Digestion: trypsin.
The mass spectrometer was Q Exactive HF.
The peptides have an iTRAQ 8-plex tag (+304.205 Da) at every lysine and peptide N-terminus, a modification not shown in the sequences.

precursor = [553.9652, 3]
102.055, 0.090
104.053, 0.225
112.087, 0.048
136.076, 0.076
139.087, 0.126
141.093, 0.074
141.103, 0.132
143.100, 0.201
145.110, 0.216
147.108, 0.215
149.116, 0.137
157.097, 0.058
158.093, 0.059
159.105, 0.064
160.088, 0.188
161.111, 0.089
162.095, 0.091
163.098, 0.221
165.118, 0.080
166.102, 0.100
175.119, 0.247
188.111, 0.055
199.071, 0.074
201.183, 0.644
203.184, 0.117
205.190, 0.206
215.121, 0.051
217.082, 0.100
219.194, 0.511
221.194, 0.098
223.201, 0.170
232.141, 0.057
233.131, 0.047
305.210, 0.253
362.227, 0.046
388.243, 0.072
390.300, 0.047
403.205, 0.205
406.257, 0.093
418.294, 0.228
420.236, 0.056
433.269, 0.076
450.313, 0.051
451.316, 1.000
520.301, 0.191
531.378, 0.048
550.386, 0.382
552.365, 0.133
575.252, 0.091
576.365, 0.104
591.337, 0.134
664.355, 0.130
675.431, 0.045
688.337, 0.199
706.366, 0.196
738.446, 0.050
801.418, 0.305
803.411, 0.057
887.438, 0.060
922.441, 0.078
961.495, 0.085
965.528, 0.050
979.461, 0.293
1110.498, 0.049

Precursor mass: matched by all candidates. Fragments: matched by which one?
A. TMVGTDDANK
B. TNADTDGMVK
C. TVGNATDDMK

(B)
b and y ions matched: 2 for A, 10 for B and 2 for C.

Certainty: 99%
Fragment annotation: 451.316: y_1; 550.386: y_2; 738.446: y_4; 406.257: b_1; 520.301: b_2; 591.337: b_3; 706.366: b_4; 922.441: b_6; 979.461: b_7; 1110.498: b_8; 104.053: immonium M; 305.210: intact tag